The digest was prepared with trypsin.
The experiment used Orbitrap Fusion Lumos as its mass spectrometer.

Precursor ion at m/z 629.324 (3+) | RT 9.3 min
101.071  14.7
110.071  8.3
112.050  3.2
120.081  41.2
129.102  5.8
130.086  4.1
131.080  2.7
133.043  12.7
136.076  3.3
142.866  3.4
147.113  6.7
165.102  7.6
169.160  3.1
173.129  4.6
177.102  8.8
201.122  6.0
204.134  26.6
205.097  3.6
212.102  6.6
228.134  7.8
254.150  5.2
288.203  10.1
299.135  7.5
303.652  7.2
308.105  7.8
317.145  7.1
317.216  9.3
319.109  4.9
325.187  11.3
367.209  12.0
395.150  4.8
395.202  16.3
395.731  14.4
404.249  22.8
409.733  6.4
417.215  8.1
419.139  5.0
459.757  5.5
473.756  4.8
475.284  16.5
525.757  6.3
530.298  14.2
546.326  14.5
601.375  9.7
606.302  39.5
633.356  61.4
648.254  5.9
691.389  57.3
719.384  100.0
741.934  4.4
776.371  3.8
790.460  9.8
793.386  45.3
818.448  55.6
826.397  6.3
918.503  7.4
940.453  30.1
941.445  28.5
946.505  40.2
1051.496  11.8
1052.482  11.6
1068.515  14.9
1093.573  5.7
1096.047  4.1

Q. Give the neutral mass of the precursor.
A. From (m/z − 1.00728) × 3 we get 1884.950 Da.

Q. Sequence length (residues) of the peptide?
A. The peptide has 18 residues.

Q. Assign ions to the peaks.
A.
101.071: Imm-Q
110.071: Imm-H
120.081: Imm-F
129.102: y1-H2O
130.086: y1-NH3
133.043: Imm-C(cam)
147.113: y1
173.129: a2
201.122: b2
204.134: y2
212.102: int. PN
228.134: int. NI
303.652: b6++
308.105: int. FC(+57.02)
317.145: int. SAAS
317.216: y3
325.187: int. PNI
367.209: a4
395.202: b4
404.249: y4
409.733: b8++
473.756: b9++
475.284: y5
525.757: y10-H2O++
546.326: y6
606.302: b6
633.356: y7
691.389: a7
719.384: b7
776.371: y8-NH3
790.460: a8
793.386: y8
818.448: b8
940.453: y9
946.505: b9
1051.496: y10-NH3
1068.515: y10
1093.573: b10

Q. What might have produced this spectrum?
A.
1. LSGHPNIVQFC(+57.02)SAASIGK, firm

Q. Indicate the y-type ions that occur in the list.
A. y1, y2, y3, y4, y5, y6, y7, y8, y9 and y10.